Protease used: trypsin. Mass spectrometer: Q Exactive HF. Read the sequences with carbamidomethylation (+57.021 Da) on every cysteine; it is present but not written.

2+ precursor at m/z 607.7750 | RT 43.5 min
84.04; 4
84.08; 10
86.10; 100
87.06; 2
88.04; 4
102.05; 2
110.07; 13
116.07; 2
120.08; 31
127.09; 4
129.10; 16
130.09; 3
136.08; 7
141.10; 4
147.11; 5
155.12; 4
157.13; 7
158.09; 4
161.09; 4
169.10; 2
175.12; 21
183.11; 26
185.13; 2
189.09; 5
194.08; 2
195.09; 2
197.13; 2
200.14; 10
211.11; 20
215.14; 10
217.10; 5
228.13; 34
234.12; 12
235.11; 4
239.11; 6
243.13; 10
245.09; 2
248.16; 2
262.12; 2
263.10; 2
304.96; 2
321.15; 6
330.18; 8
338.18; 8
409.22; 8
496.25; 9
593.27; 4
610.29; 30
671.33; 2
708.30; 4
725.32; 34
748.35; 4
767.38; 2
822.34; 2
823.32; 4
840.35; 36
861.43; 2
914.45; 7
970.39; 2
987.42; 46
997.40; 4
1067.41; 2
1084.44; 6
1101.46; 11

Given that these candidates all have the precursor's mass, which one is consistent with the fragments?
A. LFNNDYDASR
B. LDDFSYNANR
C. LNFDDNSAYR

C, i.e. LNFDDNSAYR. Match counts for b and y ions: 3 for A, 2 for B and 10 for C.

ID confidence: very strong, 99%
Ion assignments: 86.10: L/I immonium, 87.06: N immonium, 88.04: D immonium, 120.08: F immonium, 136.08: Y immonium, 158.09: y1-NH3, 175.12: y1, 200.14: a2, 211.11: b2-NH3, 228.13: b2, 234.12: internal NF-CO, 235.11: internal AY, 262.12: internal NF, 263.10: internal FD, 321.15: y2-NH3, 338.18: y2, 409.22: y3, 496.25: y4, 593.27: y5-NH3, 610.29: y5, 708.30: y6-NH3, 725.32: y6, 822.34: y7-H2O, 823.32: y7-NH3, 840.35: y7, 970.39: y8-NH3, 987.42: y8, 1084.44: y9-NH3, 1101.46: y9